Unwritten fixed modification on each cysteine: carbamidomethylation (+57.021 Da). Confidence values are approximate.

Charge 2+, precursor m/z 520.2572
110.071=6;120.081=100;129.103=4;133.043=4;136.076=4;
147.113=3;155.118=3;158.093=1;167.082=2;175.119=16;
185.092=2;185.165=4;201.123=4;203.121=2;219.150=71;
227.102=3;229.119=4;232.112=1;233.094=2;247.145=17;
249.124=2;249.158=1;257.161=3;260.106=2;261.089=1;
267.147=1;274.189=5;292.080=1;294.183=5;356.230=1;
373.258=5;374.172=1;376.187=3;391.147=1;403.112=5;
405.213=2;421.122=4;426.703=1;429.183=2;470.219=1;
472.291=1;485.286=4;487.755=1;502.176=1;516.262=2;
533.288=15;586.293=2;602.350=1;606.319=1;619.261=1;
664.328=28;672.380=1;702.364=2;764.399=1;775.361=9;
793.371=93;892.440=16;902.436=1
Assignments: 175.119: y1 +R, 274.189: y2 +V, 373.258: y3 +V, 533.288: y4 +C, 267.147: y4^2, 664.328: y5 +M, 793.371: y6 +E, 892.440: y7 +V, 247.145: b2 +FV, 376.187: b3 +E, 158.093: y1-NH3, 257.161: y2-NH3, 356.230: y3-NH3, 516.262: y4-NH3, 775.361: y6-H2O, 219.150: a2, 201.123: VE-CO internal, 229.119: VE internal, 232.112: CV-CO internal, 233.094: EM-CO internal, 260.106: CV internal, 261.089: EM internal, 292.080: MC internal, 391.147: MCV internal, 403.112: EMC-H2O internal, 421.122: EMC internal, 120.081: immonium F, 133.043: immonium C(cam)
Suggested sequence: FVEMCVVR
Confidence: secure, 99%
Molecular formula: C45H74N12O12S2; Matched intensity: 87%; Bond coverage: 7 of 7; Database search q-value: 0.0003; From protein: Galectin (A0A8R2M687); Residues: 64-71; Species: Bombyx mori; Order taken from the database: none

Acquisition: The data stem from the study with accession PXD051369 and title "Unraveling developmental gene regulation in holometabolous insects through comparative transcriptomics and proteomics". Biological source: Bombyx mori. Proteins were subjected to digestion with trypsin. Fragmentation was carried out by HCD, with Orbitrap Exploris 480 as the instrument.